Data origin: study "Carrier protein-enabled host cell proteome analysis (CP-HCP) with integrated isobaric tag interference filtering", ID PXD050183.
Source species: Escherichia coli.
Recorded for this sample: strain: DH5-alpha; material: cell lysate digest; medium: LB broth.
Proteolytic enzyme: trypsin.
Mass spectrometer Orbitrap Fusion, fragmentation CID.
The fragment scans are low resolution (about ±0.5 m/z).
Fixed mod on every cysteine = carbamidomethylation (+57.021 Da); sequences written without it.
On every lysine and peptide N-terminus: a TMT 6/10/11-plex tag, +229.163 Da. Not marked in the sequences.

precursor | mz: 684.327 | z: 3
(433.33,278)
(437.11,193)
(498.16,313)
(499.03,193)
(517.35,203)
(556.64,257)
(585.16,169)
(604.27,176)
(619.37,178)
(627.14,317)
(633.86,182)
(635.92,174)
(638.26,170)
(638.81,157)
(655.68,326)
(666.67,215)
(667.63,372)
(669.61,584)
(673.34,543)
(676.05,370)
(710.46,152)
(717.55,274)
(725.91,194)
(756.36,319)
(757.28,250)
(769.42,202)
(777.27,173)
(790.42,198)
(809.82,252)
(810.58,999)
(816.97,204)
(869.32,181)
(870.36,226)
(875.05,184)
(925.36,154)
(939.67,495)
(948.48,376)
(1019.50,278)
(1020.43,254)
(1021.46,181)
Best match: MAEDLTEYLEEHGER, confident, 99%
Molecular formula: C84[13C]4H136N21[15N]O32S
Calculated monoisotopic mass: 2049.9516 Da
Share of listed intensity explained: 27%
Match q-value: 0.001
Taxon: Escherichia coli
Stretches of unproven order: M1-A2, E3-D4, L5-E7, H12-R15
Fragment annotation:
- y4, 498.16
- y5, 627.14
- y6, 756.36
- y7, 869.32
- y13++, 810.58
- b4, 676.05
- b7, 1019.50
- b11++, 777.27